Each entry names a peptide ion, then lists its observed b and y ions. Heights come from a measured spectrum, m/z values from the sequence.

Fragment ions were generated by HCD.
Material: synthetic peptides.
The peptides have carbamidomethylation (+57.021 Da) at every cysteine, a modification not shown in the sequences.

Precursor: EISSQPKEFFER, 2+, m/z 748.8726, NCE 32
175.12 [12] [y1+] | 243.13 [13] [b2+] | 304.16 [2] [y2+] | 330.17 [5] [b3+] | 417.20 [2] [b4+] |
428.22 [1] [y6++] | 451.23 [4] [y3+] | 476.75 [12] [y7++] | 545.26 [2] [b5+] | 584.29 [6] [y9++] |
598.30 [14] [y4+] | 627.81 [26] [y10++] | 684.35 [6] [y11++] | 727.34 [13] [y5+] | 855.44 [7] [y6+] |
899.45 [1] [b8+] | 952.49 [100] [y7+] | 1080.55 [7] [y8+] | 1167.58 [9] [y9+] | 1254.61 [21] [y10+]

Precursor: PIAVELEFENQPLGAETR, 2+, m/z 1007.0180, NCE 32
175.12 [9] [y1+] | 211.14 [51] [b2+] | 276.17 [22] [y2+] | 282.18 [100] [b3+] | 381.25 [26] [b4+] |
405.21 [10] [y3+] | 476.25 [7] [y4+] | 510.29 [35] [b5+] | 533.27 [21] [y5+] | 623.38 [13] [b6+] |
646.35 [4] [y6+] | 743.40 [71] [y7+] | 752.42 [12] [b7+] | 871.46 [13] [y8+] | 899.49 [4] [b8+] |
985.51 [33] [y9+] | 1028.53 [1] [b9+] | 1114.55 [29] [y10+] | 1261.62 [50] [y11+] | 1270.63 [3] [b11+] |
1390.66 [39] [y12+] | 1503.74 [28] [y13+] | 1632.79 [32] [y14+] | 1731.85 [10] [y15+] | 1802.89 [11] [y16+]

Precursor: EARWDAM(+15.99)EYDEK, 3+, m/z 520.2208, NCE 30
147.11 [29] [y1+] | 276.16 [93] [y2+] | 357.19 [4] [b3+] | 365.17 [6] [b6++] | 391.18 [33] [y3+] |
415.67 [12] [y6++] | 438.69 [2] [b7++] | 451.18 [3] [y7++] | 554.25 [58] [y4+] | 601.74 [25] [y9++] |
658.29 [48] [b5+] | 679.79 [7] [y10++] | 683.29 [100] [y5+] | 715.31 [7] [y11++] | 729.33 [56] [b6+] |
830.32 [30] [y6+] | 876.37 [11] [b7+] | 901.36 [2] [y7+] | 1005.41 [3] [b8+]

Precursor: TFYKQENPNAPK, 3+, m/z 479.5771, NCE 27
147.11 [4] [y1+] | 244.17 [17] [y2+] | 249.12 [20] [b2+] | 263.65 [17] [y5++] | 315.20 [6] [y3+] |
429.25 [4] [y4+] | 513.27 [21] [y9++] | 526.30 [40] [y5+] | 594.80 [100] [y10++] | 640.34 [8] [y6+] |
668.34 [25] [b5+] | 769.38 [9] [y7+] | 797.38 [5] [b6+] | 897.44 [23] [y8+] | 911.43 [4] [b7+] |
1025.54 [2] [y9+]

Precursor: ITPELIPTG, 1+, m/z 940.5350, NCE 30
177.09 [5] [y2+] | 274.14 [51] [y3+] | 312.19 [12] [b3+] | 387.22 [15] [y4+] | 441.23 [57] [b4+] |
554.32 [100] [b5+] | 667.40 [31] [b6+] | 726.40 [6] [y7+]

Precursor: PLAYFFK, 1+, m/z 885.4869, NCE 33
147.11 [12] [y1+] | 211.14 [36] [b2+] | 282.18 [100] [b3+] | 294.18 [32] [y2+] | 441.25 [47] [y3+] |
445.24 [58] [b4+] | 592.31 [30] [b5+] | 604.31 [35] [y4+] | 675.35 [29] [y5+] | 739.38 [10] [b6+] |
788.43 [8] [y6+]

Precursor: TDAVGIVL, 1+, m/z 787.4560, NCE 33
217.08 [29] [b2+] | 231.17 [28] [y2+] | 288.12 [100] [b3+] | 387.19 [35] [b4+] | 401.28 [1] [y4+] |
444.21 [75] [b5+] | 500.34 [2] [y5+] | 557.29 [54] [b6+] | 656.36 [7] [b7+]

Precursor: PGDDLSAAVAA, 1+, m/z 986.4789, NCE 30
270.11 [27] [b3+] | 385.14 [100] [b4+] | 498.22 [62] [b5+] | 585.25 [25] [b6+] | 656.29 [70] [b7+] |
826.39 [45] [b9+] | 897.43 [18] [b10+]

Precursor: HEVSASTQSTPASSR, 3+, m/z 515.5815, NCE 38
175.12 [14] [y1+] | 259.14 [20] [y5++] | 262.15 [3] [y2+] | 267.11 [31] [b2+] | 349.18 [13] [y3+] |
366.18 [13] [b3+] | 420.22 [18] [y4+] | 453.21 [10] [b4+] | 511.25 [2] [y10++] | 517.27 [100] [y5+] |
524.25 [19] [b5+] | 611.28 [16] [b6+] | 618.32 [12] [y6+] | 705.35 [18] [y7+] | 712.33 [4] [b7+] |
833.41 [2] [y8+]

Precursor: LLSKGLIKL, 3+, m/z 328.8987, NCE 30
132.10 [41] [y1+] | 227.18 [12] [b2+] | 260.20 [100] [y2+] | 336.24 [21] [y6++] | 373.28 [25] [y3+] |
379.76 [49] [y7++] | 427.30 [5] [b8++] | 436.30 [21] [y8++] | 486.36 [6] [y4+] | 499.32 [72] [b5+] |
543.39 [71] [y5+] | 612.41 [21] [b6+] | 671.48 [23] [y6+] | 758.51 [48] [y7+]

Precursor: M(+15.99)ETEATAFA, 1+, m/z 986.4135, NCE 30
237.12 [13] [y2+] | 277.09 [100] [b2+] | 378.13 [48] [b3+] | 507.18 [51] [b4+] | 578.21 [29] [b5+] |
679.26 [18] [b6+] | 750.30 [24] [b7+]

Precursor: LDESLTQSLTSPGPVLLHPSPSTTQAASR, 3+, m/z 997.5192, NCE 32
175.12 [2] [y1+] | 229.12 [10] [b2+] | 358.16 [5] [b3+] | 404.23 [2] [y4+] | 445.19 [9] [b4+] |
503.25 [1] [y10++] | 532.28 [1] [y5+] | 551.78 [1] [y11++] | 558.28 [4] [b5+] | 620.31 [6] [y12++] |
659.32 [2] [b6+] | 733.39 [2] [y14++] | 734.38 [2] [y7+] | 787.38 [1] [b7+] | 831.45 [6] [y16++] |
859.96 [4] [y17++] | 874.42 [2] [b8+] | 908.49 [51] [y18++] | 918.46 [8] [y9+] | 952.01 [15] [y19++] |
993.53 [3] [b19++] | 1002.53 [24] [y20++] | 1005.50 [6] [y10+] | 1059.07 [10] [y21++] | 1102.55 [100] [y11+] |
1166.62 [7] [y23++] | 1217.14 [14] [y24++] | 1239.61 [28] [y12+] | 1273.68 [1] [y25++] | 1317.20 [2] [y26++] |
1352.69 [10] [y13+] | 1465.78 [4] [y14+] | 1661.90 [2] [y16+] | 1718.92 [2] [y17+] | 1815.97 [4] [y18+]

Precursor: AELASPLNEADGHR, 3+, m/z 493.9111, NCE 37
175.12 [33] [y1+] | 201.09 [100] [b2+] | 242.62 [2] [y4++] | 278.14 [1] [y5++] | 312.18 [6] [y2+] |
314.17 [17] [b3+] | 369.20 [97] [y3+] | 385.21 [3] [b4+] | 399.68 [6] [y7++] | 456.22 [8] [y8++] |
472.24 [3] [b5+] | 484.23 [27] [y4+] | 504.75 [53] [y9++] | 548.26 [12] [y10++] | 555.26 [47] [y5+] |
569.29 [1] [b6+] | 684.31 [27] [y6+] | 798.35 [74] [y7+] | 911.43 [28] [y8+] | 1008.49 [19] [y9+] |
1095.52 [6] [y10+] | 1166.55 [2] [y11+]

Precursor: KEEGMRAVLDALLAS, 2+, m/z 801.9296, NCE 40
106.05 [7] [y1+] | 177.09 [18] [y2+] | 258.14 [6] [b2+] | 290.17 [3] [y3+] | 387.19 [4] [b3+] |
401.70 [5] [b7++] | 444.21 [1] [b4+] | 451.23 [13] [b8++] | 507.77 [25] [b9++] | 565.29 [98] [b10++] |
600.81 [100] [b11++] | 657.35 [31] [b12++] | 713.89 [2] [b13++] | 731.35 [7] [b6+] | 802.39 [7] [b7+] |
901.46 [14] [b8+] | 1014.54 [11] [b9+] | 1129.57 [73] [b10+] | 1200.60 [60] [b11+] | 1216.67 [2] [y12+] |
1313.69 [31] [b12+] | 1345.71 [2] [y13+] | 1426.77 [2] [b13+]